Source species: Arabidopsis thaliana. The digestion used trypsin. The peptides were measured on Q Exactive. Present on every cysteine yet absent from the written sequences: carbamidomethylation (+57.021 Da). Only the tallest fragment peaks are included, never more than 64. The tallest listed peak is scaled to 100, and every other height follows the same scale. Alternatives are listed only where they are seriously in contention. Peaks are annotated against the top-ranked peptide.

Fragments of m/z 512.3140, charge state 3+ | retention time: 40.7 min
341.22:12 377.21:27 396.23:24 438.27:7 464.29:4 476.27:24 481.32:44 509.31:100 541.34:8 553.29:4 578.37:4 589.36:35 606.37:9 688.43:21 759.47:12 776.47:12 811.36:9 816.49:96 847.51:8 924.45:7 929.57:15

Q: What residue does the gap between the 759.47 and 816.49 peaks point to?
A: That is a gap of 57.02, so it matches glycine (G) (residue mass 57.02).

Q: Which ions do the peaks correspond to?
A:
377.21 → y3+
476.27 → y4+
589.36 → y5+
688.43 → y6+
759.47 → y7+
816.49 → y8+
929.57 → y9+
396.23 → b5+
509.31 → b6+
606.37 → b7+
776.47 → b9+
847.51 → b10+
481.32 → a6+
341.22 → int. IGAV

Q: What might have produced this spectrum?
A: PLAGGLPIGAVLVTEK
Confidence in the match: 99%

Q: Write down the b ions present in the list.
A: b5, b6, b7, b9 and b10.